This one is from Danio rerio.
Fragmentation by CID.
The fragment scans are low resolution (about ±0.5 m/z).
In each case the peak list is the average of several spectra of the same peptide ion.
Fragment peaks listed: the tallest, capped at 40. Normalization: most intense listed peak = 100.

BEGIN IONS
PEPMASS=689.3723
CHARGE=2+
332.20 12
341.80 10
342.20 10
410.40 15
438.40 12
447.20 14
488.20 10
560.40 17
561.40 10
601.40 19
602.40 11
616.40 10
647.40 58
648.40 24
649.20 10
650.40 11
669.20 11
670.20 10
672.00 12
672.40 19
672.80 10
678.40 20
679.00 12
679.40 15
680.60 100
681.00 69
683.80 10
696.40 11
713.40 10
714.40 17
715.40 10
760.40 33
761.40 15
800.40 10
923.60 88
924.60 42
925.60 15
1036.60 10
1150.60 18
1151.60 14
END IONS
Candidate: INGGIYLSIDNAK
P(correct): 99%
Modifications: none | Formula: C61H100N16O20 | Calculated monoisotopic mass: 1376.7300 Da | Cleavages seen: 8 of 12 | Order not fixed by the main ion series: I1-N2, N11-K13
Assigned peaks: {"p-H2O^2+": 680.60, "y8": 923.60, "y6": 647.40, "y8 isotope": 924.60, "y7": 760.40, "y6 isotope": 648.40, "b6-NH3": 601.40, "y11": 1150.60, "b7-NH3": 714.40, "y5": 560.40, "y7 isotope": 761.40, "y4": 447.20, "y11 isotope": 1151.60, "y3": 332.20, "b7-NH3 isotope": 715.40, "b4": 342.20, "b8-H2O": 800.40, "b7-H2O": 713.40, "y9": 1036.60}